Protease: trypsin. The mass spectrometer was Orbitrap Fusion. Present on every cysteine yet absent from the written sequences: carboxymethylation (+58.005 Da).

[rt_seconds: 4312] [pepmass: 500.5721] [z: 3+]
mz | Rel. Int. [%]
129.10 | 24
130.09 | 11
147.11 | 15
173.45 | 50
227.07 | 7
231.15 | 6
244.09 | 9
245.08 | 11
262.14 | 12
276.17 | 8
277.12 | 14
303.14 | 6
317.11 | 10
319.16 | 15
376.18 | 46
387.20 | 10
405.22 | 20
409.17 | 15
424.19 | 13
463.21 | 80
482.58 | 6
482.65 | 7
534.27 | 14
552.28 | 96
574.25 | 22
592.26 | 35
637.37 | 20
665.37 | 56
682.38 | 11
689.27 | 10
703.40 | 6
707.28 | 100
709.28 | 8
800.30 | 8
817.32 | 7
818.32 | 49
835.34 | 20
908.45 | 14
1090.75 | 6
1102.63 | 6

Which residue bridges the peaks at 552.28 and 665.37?
Taking the difference yields 113.09, in agreement with leucine or isoleucine (L/I), residue mass 113.08.

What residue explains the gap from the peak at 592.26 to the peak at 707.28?
A gap of 115.02 fits aspartate (D), residue mass 115.03.

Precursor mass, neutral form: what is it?
1498.694 Da, obtained as 3 × (m/z − 1.00728).

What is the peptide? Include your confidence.
- KFEFIQDESGGDK, 99%

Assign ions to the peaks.
- 129.10: y1-H2O
- 130.09: y1-NH3
- 147.11: y1
- 227.07: DE-H2O internal
- 244.09: QD internal
- 245.08: DE internal
- 262.14: y2
- 276.17: b2
- 277.12: FE internal
- 317.11: SGGD internal
- 319.16: y3
- 376.18: y4
- 387.20: b3-H2O
- 405.22: b3
- 409.17: y8-H2O^2+
- 424.19: FEF internal
- 463.21: y5
- 534.27: b4-H2O
- 552.28: b4
- 574.25: y6-H2O
- 592.26: y6
- 637.37: a5
- 665.37: b5
- 689.27: y7-H2O
- 707.28: y7
- 817.32: y8-H2O
- 818.32: y8-NH3
- 835.34: y8
- 908.45: b7

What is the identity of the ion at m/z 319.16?
m/z 319.16 corresponds to y3, i.e. the last 3 residues (GDK), charge 1+.